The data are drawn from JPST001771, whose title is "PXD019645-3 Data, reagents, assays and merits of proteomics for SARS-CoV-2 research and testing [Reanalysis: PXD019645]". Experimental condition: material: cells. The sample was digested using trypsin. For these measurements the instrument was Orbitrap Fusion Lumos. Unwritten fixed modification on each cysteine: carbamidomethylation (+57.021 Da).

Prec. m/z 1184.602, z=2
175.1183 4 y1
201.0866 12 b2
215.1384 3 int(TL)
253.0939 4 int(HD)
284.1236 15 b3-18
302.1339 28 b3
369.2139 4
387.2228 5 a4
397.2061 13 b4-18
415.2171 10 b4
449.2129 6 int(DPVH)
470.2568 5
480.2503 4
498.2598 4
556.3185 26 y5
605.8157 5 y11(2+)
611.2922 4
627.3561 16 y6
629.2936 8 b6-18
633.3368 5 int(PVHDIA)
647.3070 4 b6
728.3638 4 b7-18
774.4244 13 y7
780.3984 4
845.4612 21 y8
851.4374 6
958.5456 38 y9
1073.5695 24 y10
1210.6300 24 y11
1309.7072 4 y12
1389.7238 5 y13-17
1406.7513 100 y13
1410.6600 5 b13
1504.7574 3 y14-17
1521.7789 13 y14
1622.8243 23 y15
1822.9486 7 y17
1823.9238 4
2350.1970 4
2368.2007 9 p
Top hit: AETLMTVTDPVHDIAFAPNLGR (very high, 99%)
Modifications: none
Molecular formula: C104H166N28O33S
Matched intensity: 93%
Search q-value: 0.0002
Stretches of unproven order: A1-E2, P18-G21